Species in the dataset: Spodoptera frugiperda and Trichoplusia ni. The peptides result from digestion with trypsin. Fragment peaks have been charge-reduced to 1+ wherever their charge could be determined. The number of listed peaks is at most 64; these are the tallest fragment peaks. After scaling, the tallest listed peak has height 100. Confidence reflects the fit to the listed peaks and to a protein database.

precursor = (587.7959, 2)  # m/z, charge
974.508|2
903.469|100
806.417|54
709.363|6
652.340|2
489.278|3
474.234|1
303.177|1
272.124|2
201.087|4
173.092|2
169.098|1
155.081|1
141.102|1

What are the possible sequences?
- EAAPPGYSVAGR | almost certain, 99%

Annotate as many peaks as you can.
{"y3": 303.18, "y5": 489.28, "y6": 652.34, "y7": 709.36, "y8": 806.42, "y9": 903.47, "y10": 974.51, "b2": 201.09, "b3": 272.12, "a2": 173.09, "AP-CO internal": 141.10, "PG internal": 155.08, "AP internal": 169.10}